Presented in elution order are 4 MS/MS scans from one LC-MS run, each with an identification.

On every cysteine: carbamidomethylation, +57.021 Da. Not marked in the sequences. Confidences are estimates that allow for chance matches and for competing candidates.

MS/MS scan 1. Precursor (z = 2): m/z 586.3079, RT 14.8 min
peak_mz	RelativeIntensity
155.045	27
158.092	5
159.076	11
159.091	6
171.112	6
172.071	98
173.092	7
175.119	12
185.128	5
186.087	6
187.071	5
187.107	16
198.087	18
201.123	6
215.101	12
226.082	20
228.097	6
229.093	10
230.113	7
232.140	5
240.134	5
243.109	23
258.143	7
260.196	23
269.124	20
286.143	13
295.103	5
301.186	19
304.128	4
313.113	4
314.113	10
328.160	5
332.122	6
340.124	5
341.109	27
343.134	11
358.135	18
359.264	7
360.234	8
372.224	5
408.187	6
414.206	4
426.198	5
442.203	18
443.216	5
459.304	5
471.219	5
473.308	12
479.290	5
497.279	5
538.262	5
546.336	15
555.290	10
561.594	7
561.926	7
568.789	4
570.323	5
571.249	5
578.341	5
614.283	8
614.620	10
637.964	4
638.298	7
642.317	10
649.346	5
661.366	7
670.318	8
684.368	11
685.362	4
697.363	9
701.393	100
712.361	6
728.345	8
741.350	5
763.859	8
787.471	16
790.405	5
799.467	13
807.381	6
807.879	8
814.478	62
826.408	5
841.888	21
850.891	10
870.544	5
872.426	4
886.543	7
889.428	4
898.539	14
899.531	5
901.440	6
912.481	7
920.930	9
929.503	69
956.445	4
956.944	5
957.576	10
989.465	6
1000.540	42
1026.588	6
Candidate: GNADINNNVLK [very high, 99%]
Fragment ions: 701.393 [y6] | 172.071 [b2] | 929.503 [y8] | 814.478 [y7] | 1000.540 [y9] | 155.045 [b2-NH3] | 341.109 [b4-NH3] | 260.196 [y2] | 243.109 [b3] | 226.082 [b3-NH3] | 358.135 [b4] | 442.203 [NNNV internal] | 473.308 [y4] | 159.076 [AD-CO internal] | 684.368 [y6-NH3] | 343.134 [NNN internal] | 229.093 [NN internal] | 359.264 [y3] | 912.481 [y8-NH3] | 186.087 [NA internal] | 328.160 [NNV internal] | 471.219 [b5] | 570.323 [y5-NH3] | 158.092 [NA-CO internal] | 187.071 [AD internal] | 340.124 [b4-H2O]

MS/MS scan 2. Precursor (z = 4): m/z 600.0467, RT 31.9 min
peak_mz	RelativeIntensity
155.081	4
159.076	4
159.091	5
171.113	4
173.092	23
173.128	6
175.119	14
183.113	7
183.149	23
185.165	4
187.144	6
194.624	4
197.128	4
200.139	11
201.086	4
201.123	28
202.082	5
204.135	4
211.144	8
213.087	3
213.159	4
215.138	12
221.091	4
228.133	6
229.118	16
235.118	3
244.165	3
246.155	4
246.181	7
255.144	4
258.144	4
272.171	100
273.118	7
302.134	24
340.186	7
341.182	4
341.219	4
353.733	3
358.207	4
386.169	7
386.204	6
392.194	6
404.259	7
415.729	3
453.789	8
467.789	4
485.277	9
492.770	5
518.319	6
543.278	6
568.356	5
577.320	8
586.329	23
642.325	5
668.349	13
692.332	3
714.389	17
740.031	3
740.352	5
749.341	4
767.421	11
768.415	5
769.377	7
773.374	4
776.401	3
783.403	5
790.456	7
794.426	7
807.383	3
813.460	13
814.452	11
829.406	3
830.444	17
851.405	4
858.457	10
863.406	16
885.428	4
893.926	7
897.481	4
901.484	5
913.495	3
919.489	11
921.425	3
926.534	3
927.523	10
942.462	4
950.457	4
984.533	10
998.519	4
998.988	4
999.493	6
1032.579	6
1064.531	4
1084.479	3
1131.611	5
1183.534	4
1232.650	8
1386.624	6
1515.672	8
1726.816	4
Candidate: TAEVPIEWEEHYVGKEIDPR [high, 95%]
Fragment ions: 272.171 [y2] | 302.134 [b3] | 173.092 [b2] | 175.119 [y1] | 814.452 [y7] | 340.186 [PIE internal] | 893.926 [y14^2+] | 999.493 [y16^2+ M+1] | 159.091 [imm. W] | 155.081 [b2-H2O] | 950.457 [y15^2+] | 998.988 [y16^2+] | 255.144 [y2-NH3] | 913.495 [y8] | 829.406 [y13^2+]

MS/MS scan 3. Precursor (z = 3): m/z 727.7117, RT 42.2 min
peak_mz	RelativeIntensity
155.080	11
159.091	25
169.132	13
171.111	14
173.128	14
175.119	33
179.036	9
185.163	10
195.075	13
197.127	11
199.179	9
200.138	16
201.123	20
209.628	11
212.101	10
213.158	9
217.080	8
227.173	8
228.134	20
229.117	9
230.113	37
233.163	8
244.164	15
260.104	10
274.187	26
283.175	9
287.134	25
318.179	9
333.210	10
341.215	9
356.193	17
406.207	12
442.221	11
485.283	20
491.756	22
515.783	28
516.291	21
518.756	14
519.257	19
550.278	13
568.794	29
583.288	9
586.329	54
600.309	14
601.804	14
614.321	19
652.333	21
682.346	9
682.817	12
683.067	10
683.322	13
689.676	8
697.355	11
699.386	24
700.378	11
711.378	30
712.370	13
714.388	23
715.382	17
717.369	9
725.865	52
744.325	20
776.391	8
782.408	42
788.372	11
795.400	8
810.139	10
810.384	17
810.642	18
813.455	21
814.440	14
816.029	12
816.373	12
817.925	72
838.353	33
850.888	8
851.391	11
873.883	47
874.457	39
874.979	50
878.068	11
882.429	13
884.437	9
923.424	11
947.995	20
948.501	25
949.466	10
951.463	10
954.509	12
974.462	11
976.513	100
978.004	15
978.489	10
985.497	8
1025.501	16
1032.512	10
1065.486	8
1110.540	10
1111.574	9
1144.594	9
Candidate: TQGFLALFTGDTGEIRAEVR [very high, 99%]
Fragment ions: 976.513 [y18^2+] | 817.925 [y15^2+] | 725.865 [y13^2+] | 782.408 [y14^2+] | 874.457 [y16^2+] | 230.113 [b2] | 175.119 [y1] | 515.783 [y9^2+] | 274.187 [y2] | 948.501 [y17^2+ M+1] | 287.134 [b3] | 714.388 [b7-NH3] | 652.333 [y12^2+] | 947.995 [y17^2+] | 601.804 [y11^2+] | 600.309 [b6-H2O] | 212.101 [b2-H2O] | 318.179 [GFL internal]

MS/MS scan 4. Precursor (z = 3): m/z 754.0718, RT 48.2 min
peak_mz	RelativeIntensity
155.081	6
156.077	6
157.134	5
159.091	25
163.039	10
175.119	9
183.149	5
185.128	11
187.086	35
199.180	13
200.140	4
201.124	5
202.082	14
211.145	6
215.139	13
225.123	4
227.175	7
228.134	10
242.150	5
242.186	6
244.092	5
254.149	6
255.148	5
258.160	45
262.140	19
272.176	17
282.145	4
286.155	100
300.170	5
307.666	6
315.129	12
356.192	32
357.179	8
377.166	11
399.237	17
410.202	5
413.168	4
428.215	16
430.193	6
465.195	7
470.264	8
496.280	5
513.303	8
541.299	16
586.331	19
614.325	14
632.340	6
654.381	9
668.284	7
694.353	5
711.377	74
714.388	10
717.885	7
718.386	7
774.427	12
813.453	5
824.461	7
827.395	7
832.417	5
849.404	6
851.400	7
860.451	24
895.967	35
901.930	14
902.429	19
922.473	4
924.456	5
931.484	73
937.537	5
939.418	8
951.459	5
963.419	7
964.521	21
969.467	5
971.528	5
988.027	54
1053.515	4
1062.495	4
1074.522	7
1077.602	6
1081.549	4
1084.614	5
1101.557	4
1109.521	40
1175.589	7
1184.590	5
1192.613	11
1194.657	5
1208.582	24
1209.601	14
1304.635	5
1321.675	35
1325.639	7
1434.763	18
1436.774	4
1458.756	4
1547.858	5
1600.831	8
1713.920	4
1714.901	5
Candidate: VWIAAGDIILVGLRDYQDDK [very high, 99%]
Fragment ions: 286.155 [b2] | 931.484 [y17^2+] | 988.027 [y18^2+] | 258.160 [a2] | 1109.521 [y9] | 895.967 [y16^2+] | 1321.675 [y11] | 159.091 [imm. W] | 860.451 [y15^2+] | 1208.582 [y10] | 262.140 [y2] | 1434.763 [y12] | 399.237 [b3] | 272.176 [WI-CO internal] | 199.180 [II-CO internal] | 774.427 [y13^2+] | 315.129 [AAGD internal] | 377.166 [y3] | 185.128 [IA internal] | 939.418 [y7] | 357.179 [AGDI internal] | 718.386 [y12^2+ M+1] | 668.284 [y5] | 717.885 [y12^2+] | 227.175 [II internal] | 244.092 [QD internal] | 1547.858 [y13] | 157.134 [IA-CO internal] | 1304.635 [y11-NH3] | 300.170 [WI internal] | 922.473 [y17-H2O^2+]

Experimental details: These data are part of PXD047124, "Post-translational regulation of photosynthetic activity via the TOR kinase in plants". This sample is of Nicotiana benthamiana origin. The sample: material: leaf; treatment: vehicle (DMSO). Cleaved with trypsin. Fragmentation by HCD; spectra measured on Q Exactive.